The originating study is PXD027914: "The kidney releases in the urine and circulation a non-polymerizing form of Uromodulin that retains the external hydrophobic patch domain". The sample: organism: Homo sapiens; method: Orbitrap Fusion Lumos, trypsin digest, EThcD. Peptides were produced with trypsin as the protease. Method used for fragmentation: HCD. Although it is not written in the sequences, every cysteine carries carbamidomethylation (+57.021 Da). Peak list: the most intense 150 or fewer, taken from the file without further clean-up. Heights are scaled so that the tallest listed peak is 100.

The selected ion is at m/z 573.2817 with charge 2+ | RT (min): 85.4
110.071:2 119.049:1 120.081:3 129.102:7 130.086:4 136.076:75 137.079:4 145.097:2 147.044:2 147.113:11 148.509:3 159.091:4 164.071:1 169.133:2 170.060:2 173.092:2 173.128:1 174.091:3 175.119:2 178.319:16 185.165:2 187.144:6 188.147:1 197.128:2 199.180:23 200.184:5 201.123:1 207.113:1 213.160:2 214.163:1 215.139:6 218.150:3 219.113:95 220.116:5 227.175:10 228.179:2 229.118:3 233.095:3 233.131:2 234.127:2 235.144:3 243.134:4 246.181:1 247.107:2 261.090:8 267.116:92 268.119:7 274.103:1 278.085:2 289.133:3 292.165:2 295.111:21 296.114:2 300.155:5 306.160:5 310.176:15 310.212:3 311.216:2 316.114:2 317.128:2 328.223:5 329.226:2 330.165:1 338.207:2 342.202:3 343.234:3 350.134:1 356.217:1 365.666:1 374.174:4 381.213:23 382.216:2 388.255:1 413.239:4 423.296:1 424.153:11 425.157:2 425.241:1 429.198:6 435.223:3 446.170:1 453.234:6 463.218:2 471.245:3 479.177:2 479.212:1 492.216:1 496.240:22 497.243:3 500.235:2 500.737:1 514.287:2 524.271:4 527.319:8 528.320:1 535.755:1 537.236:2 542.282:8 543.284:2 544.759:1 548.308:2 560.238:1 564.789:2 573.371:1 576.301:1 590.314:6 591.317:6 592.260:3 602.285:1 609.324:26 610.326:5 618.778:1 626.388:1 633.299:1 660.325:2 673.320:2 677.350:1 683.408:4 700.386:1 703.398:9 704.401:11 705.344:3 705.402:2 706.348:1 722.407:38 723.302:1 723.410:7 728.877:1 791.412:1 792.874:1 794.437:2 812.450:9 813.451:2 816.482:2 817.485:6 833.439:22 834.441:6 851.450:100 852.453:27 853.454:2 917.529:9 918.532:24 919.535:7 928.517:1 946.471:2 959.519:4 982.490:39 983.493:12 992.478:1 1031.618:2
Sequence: YMELLDAYK (confidence 99%)
Monoisotopic mass: 1144.5474 Da; Mass error: +1.2 ppm; Explained intensity: 61%; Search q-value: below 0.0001; Stretches of unproven order: none
What each peak is:
- y1, 147.113
- y2, 310.176
- y3, 381.213
- y4, 496.240
- y5, 609.324
- y6, 722.407
- y7, 851.450
- y8, 982.490
- b2, 295.111
- b3, 424.153
- b4, 537.236
- y1-H2O, 129.102
- y1-NH3, 130.086
- y2-H2O, 292.165
- y4-NH3, 479.212
- y6-H2O, 704.401
- y7-H2O, 833.439
- a2, 267.116
- internal LD-CO, 201.123
- internal EL-CO, 215.139
- internal LD, 229.118
- internal ME-CO, 233.095
- internal EL, 243.134
- internal ME, 261.090
- internal LDA, 300.155
- internal ELL-H2O, 338.207
- internal LLD, 342.202
- internal DAY, 350.134
- internal ELL, 356.217
- internal MEL, 374.174
- internal LLDA, 413.239
- internal LDAY, 463.218
- internal ELLD, 471.245
- imm Y, 136.076
- imm Y M+1, 137.079
- a2 M+1, 268.119
- b2 M+1, 296.114
- y3 M+1, 382.216
- b3 M+1, 425.157
- y4 M+1, 497.243
- y5 M+1, 610.326
- y6-H2O M+1, 705.402
- y6 M+1, 723.410
- y7-H2O M+1, 834.441
- y7 M+1, 852.453
- y7 M+2, 853.454
- y8 M+1, 983.493
Further peaks fit a co-eluting peptide: LITLISDAVAK, charge 2, m/z 572.35; its peaks: y2 218.150, b2 227.175, b3 328.223, y4 388.255, y6 590.314, y7 703.398, y8 816.482, y9 917.529